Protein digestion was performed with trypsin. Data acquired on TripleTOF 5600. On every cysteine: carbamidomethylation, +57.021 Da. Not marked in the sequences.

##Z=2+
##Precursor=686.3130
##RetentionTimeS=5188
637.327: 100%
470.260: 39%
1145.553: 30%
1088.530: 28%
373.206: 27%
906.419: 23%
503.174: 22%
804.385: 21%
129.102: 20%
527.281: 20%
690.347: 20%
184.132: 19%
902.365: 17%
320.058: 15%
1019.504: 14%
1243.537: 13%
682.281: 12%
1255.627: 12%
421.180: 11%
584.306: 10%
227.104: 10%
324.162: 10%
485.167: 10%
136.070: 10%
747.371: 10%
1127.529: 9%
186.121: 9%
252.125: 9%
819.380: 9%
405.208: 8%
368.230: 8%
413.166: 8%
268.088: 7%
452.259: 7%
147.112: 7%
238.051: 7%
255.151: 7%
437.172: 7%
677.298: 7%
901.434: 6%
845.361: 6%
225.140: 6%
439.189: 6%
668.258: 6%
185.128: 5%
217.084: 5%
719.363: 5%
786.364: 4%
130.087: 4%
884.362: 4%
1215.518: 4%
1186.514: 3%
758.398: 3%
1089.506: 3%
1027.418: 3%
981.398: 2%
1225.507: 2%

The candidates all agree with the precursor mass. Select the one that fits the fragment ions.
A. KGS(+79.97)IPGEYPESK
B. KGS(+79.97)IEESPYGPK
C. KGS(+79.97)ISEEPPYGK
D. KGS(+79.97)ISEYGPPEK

Choose D, KGS(+79.97)ISEYGPPEK.

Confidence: 0.99
Peak annotations: y1-H2O (129.102) | y1-NH3 (130.087) | y1 (147.112) | b2 (186.121) | internal SE (217.084) | internal PE (227.104) | b4-H3PO4 (368.230) | y3 (373.206) | y4 (470.260) | y5 (527.281) | b6-H3PO4 (584.306) | p-H3PO4++ (637.327) | p-H2O++ (677.298) | b6 (682.281) | y6 (690.347) | b7-H3PO4 (747.371) | b8-H3PO4 (804.385) | y7 (819.380) | b7 (845.361) | b8-H2O (884.362) | b9-H3PO4 (901.434) | b8 (902.365) | y8 (906.419) | b9-H2O (981.398) | y9 (1019.504) | y10-H3PO4 (1088.530) | b11-H3PO4 (1127.529) | y11-H3PO4 (1145.553) | y10 (1186.514) | b11 (1225.507) | y11 (1243.537)